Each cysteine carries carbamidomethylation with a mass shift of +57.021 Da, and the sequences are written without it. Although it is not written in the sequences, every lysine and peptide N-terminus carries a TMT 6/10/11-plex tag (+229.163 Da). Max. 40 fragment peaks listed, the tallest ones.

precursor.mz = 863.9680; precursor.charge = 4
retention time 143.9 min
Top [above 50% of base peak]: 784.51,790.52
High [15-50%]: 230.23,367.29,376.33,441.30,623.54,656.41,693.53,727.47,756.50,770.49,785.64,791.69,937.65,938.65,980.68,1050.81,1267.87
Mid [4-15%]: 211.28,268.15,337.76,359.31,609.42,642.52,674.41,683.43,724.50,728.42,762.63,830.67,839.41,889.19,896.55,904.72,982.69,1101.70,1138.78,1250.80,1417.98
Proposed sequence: EPEAAGPVGTEPTVETLEPLGVLFPS[Formyl]TTK [outside chance]; alternatively EPEAAGPVGTEPTVETLEPLGVLFPST[Formyl]TK [outside chance]; alternatively EPEAAGPVGTEPTVETLEPLGVLFPSTT[Formyl]K [outside chance]
Localization is not certain.
Observed mass: 3451.843 Da
Annotated peaks under the best match: b1 (359.31) | y1 (376.33) | b4 (656.41) | y4 (693.53) | b5 (727.47) | b5+i (728.42) | a6 (756.50) | b6 (784.51) | b6+i (785.64) | y5 (790.52) | y5+i (791.69) | b16-H2O(2+) (889.19) | y6 (937.65) | y6+i (938.65) | b8 (980.68) | y7 (1050.81) | b10 (1138.78) | b11 (1267.87)

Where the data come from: The sample derives from Homo sapiens. Cleavage enzyme: trypsin. MS/MS on Orbitrap Fusion, fragmentation by HCD. The fragment scans are low resolution (about ±0.5 m/z).